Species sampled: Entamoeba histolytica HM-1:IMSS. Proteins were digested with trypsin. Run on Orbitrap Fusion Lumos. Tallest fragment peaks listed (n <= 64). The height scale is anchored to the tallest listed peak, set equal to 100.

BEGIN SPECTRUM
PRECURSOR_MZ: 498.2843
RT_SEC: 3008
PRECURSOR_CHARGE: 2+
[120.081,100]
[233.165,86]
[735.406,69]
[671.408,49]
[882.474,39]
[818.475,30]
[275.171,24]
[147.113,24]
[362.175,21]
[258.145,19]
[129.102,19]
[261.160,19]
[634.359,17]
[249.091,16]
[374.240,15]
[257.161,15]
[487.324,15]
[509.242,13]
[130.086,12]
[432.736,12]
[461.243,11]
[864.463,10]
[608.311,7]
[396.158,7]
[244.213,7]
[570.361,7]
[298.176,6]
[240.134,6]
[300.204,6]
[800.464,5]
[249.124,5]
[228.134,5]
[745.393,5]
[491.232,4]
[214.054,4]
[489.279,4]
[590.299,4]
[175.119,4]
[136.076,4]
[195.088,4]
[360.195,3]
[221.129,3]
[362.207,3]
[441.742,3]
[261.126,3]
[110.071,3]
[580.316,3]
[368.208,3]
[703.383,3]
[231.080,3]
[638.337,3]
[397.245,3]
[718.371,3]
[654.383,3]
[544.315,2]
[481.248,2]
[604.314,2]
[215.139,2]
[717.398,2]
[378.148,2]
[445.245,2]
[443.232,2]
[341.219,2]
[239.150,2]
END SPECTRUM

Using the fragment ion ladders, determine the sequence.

Precursor m/z 498.2843, charge 2+, neutral mass 994.554 Da.

y ladder as read from the C-terminus, with water plus a proton (19.018) as the base:
y1 147.113: +128.095 = K
y2 275.171: +128.058 = Q
y3 374.240: +99.069 = V
y4 487.324: +113.084 = L/I
y5 634.359: +147.035 = M(+15.99)
y6 735.406: +101.047 = T
y7 882.474: +147.068 = F
Difference between MH+ and the last y ion: 113.09 = L/I

b series from the N-terminal end, starting value H+ (1.007):
b2 261.160: +260.153 = a mass that would fit F + L/I
b3 362.207: +101.047 = T
b4 509.242: +147.035 = M(+15.99)

Answer: the peptide is IFTM(ox)LVQK, with calculated mass 994.552 Da. Telling L from I takes more than these masses.

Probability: 0.99
What each peak is: 147.113: y1 | 275.171: y2 | 374.240: y3 | 487.324: y4 | 634.359: y5 | 735.406: y6 | 368.208: y6 2+ | 882.474: y7 | 441.742: y7 2+ | 261.160: b2 | 362.207: b3 | 509.242: b4 | 129.102: y1-H2O | 130.086: y1-NH3 | 257.161: y2-H2O | 258.145: y2-NH3 | 570.361: y5-CH4SO | 671.408: y6-CH4SO | 717.398: y6-H2O | 818.475: y7-CH4SO | 864.463: y7-H2O | 432.736: y7-H2O 2+ | 445.245: b4-CH4SO | 491.232: b4-H2O | 604.314: b5-H2O | 703.383: b6-H2O | 233.165: a2 | 481.248: a4 | 489.279: precursor-H2O 2+ | 221.129: internal-FT-CO | 228.134: internal-VQ | 231.080: internal-TM(ox)-H2O | 249.091: internal-TM(ox) | 249.124: internal-FT | 261.126: internal-M(ox)L | 341.219: internal-LVQ | 360.195: internal-M(ox)LV | 362.175: internal-TM(ox)L | 378.148: internal-FTM(ox)-H2O | 396.158: internal-FTM(ox) | 461.243: internal-TM(ox)LV | 120.081: imm F